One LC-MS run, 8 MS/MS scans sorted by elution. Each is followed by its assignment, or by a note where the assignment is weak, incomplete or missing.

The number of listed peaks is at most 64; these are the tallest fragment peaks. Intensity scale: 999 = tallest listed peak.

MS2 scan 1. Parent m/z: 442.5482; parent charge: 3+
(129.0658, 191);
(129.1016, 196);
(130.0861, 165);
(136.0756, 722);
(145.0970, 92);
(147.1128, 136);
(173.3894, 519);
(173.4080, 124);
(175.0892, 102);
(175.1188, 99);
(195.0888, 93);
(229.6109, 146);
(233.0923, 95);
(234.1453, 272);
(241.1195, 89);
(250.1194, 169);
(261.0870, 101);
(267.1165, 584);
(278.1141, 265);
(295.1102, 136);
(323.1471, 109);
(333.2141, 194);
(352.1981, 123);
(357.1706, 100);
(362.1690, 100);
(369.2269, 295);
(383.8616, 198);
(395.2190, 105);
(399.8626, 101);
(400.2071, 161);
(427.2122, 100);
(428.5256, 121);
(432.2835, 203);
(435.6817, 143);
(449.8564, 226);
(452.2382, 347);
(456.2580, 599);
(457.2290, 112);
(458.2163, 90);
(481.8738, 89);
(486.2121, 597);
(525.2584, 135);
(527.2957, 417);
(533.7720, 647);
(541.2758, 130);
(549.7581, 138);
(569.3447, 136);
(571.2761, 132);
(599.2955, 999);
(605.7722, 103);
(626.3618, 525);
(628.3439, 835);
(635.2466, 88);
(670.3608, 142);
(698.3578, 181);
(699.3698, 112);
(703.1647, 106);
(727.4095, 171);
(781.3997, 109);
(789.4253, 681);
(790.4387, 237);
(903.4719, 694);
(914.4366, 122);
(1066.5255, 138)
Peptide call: GAMYNYGHVVSK, 99%
Mass error: -0.5 ppm
Bond coverage: 10 of 11
Taxon: Ferrimicrobium acidiphilum
Stretches of unproven order: G1-A2
Marked peaks: y1 147.1128; y2 234.1453; y3 333.2141; y4 432.2835; y5 569.3447; y6 626.3618; y7 789.4253; y7²⁺ 395.2190; y8 903.4719; y8²⁺ 452.2382; y9 1066.5255; y9²⁺ 533.7720; y10²⁺ 599.2955; y10³⁺ 399.8626; b2 129.0658; y1-H2O 129.1016; y1-NH3 130.0861; y9-NH3²⁺ 525.2584; internal-GH 195.0888; internal-YN-CO 250.1194; internal-MY-CO 267.1165; internal-YN 278.1141; internal-MY 295.1102; immonium Y 136.0756

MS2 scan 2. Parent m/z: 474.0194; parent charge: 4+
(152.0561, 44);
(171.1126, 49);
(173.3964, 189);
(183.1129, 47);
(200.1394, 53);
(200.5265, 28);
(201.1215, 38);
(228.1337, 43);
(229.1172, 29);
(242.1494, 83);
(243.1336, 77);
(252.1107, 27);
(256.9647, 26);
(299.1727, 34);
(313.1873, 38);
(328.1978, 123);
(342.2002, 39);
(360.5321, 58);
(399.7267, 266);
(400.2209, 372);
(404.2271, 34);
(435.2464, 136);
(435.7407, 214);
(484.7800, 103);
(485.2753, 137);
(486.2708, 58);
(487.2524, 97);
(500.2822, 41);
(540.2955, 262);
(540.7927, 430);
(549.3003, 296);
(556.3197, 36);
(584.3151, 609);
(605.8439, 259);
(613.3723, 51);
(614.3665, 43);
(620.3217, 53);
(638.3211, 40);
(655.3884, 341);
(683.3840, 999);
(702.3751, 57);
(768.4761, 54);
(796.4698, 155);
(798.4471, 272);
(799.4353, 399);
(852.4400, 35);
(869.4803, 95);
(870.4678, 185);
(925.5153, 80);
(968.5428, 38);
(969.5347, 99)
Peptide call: VRDVGGVIQ[+0.9840]VAPSKGPGQK, 45%; alternatively VRDVGGVIQVAPSKGPGQ[+0.9840]K, 45%
Taxon: Ferrimicrobium acidiphilum
Marked peaks, assuming the first: y5 486.2708; y6 614.3665; y8 798.4471; y8²⁺ 399.7267; y9 869.4803; y9²⁺ 435.2464; y10 968.5428; y10²⁺ 484.7800; y11²⁺ 549.3003; y12²⁺ 605.8439; y12³⁺ 404.2271; y13²⁺ 655.3884; b6 584.3151; b7 683.3840; b7²⁺ 342.2002; b8 796.4698; b9 925.5153; b17³⁺ 540.2955; y6-NH3²⁺ 299.1727; y11-NH3²⁺ 540.7927; a6 556.3197; a8 768.4761; internal-VA 171.1126; internal-Q[+0.9840]V-CO 201.1215; internal-Q[+0.9840]V 229.1172; internal-IQ[+0.9840] 243.1336; internal-PSK 313.1873

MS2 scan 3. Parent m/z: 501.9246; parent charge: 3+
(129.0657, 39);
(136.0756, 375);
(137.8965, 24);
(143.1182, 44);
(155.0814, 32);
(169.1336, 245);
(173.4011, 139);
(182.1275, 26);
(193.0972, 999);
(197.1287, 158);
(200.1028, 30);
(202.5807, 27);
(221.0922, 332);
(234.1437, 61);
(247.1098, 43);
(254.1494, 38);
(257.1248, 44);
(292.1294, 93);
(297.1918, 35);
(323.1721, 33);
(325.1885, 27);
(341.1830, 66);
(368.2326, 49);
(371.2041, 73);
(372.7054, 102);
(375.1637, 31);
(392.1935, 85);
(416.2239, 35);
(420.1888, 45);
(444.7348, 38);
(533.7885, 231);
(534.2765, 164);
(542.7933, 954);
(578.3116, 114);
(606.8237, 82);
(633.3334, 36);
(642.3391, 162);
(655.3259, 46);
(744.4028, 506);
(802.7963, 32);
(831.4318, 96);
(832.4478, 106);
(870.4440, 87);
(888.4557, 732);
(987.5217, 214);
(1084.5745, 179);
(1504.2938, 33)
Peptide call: GYAGAPVGSPIYHSK, 99%
Mass error: +0.1 ppm
Bond coverage: 10 of 14
Taxon: Ferrimicrobium acidiphilum
Stretches of unproven order: G1-Y2, P10-Y12, S14-K15
Marked peaks: y2 234.1437; y3 371.2041; y6 744.4028; y6²⁺ 372.7054; y7 831.4318; y7²⁺ 416.2239; y8 888.4557; y8²⁺ 444.7348; y9 987.5217; y10 1084.5745; y10²⁺ 542.7933; y11²⁺ 578.3116; y12²⁺ 606.8237; y13²⁺ 642.3391; b2 221.0922; b3 292.1294; b5 420.1888; y8-H2O 870.4440; y10-H2O²⁺ 533.7885; y13-H2O²⁺ 633.3334; b8-H2O 655.3259; a2 193.0972; a5 392.1935; internal-AG 129.0657; internal-PV-CO 169.1336; internal-PV 197.1287; internal-AGA 200.1028; internal-PVG 254.1494; internal-GAPV 325.1885; internal-PVGS 341.1830; immonium Y 136.0756

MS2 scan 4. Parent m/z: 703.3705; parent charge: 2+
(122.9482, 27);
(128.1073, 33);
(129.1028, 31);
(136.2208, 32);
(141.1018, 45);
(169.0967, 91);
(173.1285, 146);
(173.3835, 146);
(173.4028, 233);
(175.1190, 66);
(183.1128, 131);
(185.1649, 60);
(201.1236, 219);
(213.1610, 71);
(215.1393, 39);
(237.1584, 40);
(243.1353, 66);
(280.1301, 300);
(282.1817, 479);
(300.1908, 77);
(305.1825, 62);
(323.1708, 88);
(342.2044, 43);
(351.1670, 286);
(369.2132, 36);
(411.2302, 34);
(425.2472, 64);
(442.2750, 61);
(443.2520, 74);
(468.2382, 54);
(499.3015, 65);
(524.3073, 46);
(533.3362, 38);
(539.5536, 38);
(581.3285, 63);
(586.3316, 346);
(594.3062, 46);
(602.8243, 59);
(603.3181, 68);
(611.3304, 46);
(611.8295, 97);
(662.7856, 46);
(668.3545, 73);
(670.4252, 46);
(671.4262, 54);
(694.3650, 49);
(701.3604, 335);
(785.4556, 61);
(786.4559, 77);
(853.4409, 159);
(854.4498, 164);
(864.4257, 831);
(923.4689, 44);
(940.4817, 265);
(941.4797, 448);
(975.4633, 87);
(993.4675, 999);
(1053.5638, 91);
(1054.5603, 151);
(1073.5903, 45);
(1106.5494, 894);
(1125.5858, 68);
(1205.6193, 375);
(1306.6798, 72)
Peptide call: VTVLEYDSGGPLR, 99%
Mass error: +1.1 ppm
Bond coverage: 10 of 12
Taxon: Ferrimicrobium acidiphilum
Stretches of unproven order: G10-L12
Marked peaks: y1 175.1190; y4 442.2750; y5 499.3015; y6 586.3316; y7 701.3604; y8 864.4257; y9 993.4675; y10 1106.5494; y11 1205.6193; y11²⁺ 603.3181; y12 1306.6798; b2 201.1236; b3 300.1908; y4-NH3 425.2472; y9-H2O 975.4633; y11-H2O²⁺ 594.3062; b2-H2O 183.1128; b3-H2O 282.1817; b5-H2O 524.3073; a2 173.1285; p-H2O²⁺ 694.3650; internal-VL-CO 185.1649; internal-VL 213.1610; internal-LE-CO 215.1393; internal-LE 243.1353; internal-VLE 342.2044; internal-TVLE 443.2520

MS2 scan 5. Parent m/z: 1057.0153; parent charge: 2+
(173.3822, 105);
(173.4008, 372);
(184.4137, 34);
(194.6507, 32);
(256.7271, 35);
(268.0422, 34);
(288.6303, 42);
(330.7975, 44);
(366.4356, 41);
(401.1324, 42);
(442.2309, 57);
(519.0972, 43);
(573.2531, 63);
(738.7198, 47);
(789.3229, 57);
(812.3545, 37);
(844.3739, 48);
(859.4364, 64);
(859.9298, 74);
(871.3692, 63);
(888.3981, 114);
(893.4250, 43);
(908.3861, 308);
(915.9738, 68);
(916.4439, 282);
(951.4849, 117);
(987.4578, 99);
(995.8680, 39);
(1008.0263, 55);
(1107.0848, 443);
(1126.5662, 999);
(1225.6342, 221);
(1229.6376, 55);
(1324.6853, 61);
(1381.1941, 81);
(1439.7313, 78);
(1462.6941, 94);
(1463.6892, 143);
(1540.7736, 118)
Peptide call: TDNELTDVVPLPQQSWDR, 90%
Mass error: +1.7 ppm
Bond coverage: 6 of 17
Taxon: Ferrimicrobium acidiphilum
Stretches of unproven order: T1-L5, P10-L11, P12-R18
Marked peaks: y7 916.4439; y9 1126.5662; y10 1225.6342; y11 1324.6853; y12 1439.7313; y13 1540.7736; b5 573.2531; b7 789.3229; b8 888.3981; b9 987.4578; b8-NH3 871.3692

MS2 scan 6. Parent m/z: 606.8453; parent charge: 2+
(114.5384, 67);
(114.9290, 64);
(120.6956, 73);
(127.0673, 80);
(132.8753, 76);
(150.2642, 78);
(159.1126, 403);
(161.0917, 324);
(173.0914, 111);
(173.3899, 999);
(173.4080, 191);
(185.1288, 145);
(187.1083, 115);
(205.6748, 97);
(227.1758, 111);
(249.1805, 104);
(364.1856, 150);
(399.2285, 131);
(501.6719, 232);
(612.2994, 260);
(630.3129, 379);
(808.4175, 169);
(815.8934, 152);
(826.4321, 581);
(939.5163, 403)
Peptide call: TAADVTAPVLLAA, 90%
Mass error: -0.1 ppm
Bond coverage: 5 of 12
Taxon: Ferrimicrobium acidiphilum
Stretches of unproven order: T1-A2, A3-A7, P8-V9
Marked peaks: y2 161.0917; b2 173.0914; b7 630.3129; b9 826.4321; b10 939.5163; b7-H2O 612.2994; b9-H2O 808.4175; internal-LA 185.1288; internal-LL 227.1758

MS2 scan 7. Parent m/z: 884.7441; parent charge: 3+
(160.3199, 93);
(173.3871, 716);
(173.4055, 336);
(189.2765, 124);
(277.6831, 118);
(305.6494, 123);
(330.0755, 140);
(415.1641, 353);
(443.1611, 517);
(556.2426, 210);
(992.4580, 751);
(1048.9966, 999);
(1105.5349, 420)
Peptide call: C[+39.9949]DALLLDDNSISETKPYMEIGER, 40%
Marked peaks: y17²⁺ 992.4580; y18²⁺ 1048.9966; y19²⁺ 1105.5349; b3 330.0755; b4 443.1611; b5 556.2426; a4 415.1641

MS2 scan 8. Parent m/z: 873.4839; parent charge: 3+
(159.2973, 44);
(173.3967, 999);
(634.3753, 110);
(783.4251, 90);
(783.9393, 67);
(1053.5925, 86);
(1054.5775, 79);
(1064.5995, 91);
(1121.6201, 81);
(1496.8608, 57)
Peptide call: IVVGEGQSLGIPLSFGGPYLGLFAAR, 60%
Marked peaks: y6 634.3753; y10 1064.5995; y11 1121.6201; y15²⁺ 783.4251; b11 1053.5925

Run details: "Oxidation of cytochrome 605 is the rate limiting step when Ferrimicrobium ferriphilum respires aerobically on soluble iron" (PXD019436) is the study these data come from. Species sampled: Ferrimicrobium acidiphilum DSM 19497. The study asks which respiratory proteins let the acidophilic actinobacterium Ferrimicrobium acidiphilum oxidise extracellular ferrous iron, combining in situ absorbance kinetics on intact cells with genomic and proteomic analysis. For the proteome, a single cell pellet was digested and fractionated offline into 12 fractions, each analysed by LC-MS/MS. The sample: run type: fraction series; strain: DSM 19497; material: cells; fraction: basic reverse phase fraction 08. Protease for the digest: trypsin. Precursors were fragmented using HCD; instrument: Orbitrap Fusion.